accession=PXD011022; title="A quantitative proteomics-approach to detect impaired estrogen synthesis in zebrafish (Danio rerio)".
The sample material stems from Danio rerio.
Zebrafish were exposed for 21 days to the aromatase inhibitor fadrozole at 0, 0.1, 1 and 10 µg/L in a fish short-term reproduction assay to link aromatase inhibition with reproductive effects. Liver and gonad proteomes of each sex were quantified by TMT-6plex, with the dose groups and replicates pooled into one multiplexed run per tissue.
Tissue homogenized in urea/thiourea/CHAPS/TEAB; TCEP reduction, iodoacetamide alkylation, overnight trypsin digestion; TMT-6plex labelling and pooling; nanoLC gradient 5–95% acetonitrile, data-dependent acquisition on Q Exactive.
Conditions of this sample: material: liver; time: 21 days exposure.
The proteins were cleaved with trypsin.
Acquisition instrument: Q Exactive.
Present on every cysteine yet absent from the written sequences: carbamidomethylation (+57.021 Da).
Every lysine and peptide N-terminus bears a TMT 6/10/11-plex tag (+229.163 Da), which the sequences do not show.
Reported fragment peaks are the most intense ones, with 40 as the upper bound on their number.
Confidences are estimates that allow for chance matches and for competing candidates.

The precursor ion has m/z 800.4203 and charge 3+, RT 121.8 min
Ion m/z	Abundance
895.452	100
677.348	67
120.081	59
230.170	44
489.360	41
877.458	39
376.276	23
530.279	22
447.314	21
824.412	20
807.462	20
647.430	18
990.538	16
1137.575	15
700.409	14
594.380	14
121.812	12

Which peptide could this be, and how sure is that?
ANDFFAIEENVICSALK [99%]

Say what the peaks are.
120.081  imm(F)
230.170  intact tag
376.276  y(1)
489.360  y(2)
530.279  b(3)
647.430  y(4)
677.348  b(4)
807.462  y(5)
824.412  b(5)
895.452  b(6)
1137.575  b(8)

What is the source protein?
Complement C3a, tandem duplicate 3 (c3a.3, F1QX13), residues 1080 to 1096.

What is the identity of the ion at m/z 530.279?
The ion at m/z 530.279 is b(3), corresponding to the first 3 residues (AND), charge 1+.

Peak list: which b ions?
b3, b4, b5, b6 and b8.

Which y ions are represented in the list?
y1, y2, y4 and y5.